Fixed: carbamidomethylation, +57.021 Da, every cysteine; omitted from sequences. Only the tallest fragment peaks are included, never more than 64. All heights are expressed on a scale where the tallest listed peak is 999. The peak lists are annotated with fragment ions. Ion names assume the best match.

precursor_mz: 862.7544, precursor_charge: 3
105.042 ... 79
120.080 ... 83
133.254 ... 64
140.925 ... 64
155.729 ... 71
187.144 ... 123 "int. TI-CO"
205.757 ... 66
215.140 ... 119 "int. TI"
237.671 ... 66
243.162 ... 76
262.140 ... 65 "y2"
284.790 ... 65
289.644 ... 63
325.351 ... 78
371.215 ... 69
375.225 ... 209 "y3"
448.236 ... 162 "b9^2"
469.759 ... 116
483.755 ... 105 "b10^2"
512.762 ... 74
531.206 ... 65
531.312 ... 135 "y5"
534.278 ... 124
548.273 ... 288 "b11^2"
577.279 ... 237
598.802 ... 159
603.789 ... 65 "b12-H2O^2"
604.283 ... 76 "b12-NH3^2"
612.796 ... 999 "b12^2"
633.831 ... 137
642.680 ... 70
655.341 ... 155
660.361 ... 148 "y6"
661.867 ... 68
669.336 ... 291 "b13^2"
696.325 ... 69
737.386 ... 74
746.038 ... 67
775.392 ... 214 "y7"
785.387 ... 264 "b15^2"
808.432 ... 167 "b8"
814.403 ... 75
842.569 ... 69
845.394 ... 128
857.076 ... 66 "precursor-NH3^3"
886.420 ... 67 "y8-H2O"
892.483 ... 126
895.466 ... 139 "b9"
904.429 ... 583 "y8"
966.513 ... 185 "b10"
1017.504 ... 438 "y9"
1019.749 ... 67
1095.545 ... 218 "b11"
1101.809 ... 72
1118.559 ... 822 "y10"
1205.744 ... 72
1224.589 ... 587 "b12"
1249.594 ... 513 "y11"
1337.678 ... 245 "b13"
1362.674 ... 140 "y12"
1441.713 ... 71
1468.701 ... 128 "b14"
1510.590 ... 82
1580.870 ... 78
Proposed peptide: APEGRSPLSAEELMTIEDEGVLDK
Estimated probability: 99%
Mods: none
Formula: C109H180N28O42S
Theoretical neutral mass: 2585.2531 Da
Bonds covered: 14 of 23
Taxon: Homo sapiens
Precursor neutral mass: 2585.241 Da

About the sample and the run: This sample is of Homo sapiens origin. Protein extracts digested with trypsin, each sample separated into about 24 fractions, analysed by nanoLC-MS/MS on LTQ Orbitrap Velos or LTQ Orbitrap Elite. The protein sample was treated with trypsin for digestion. MS2 fragmentation method: HCD.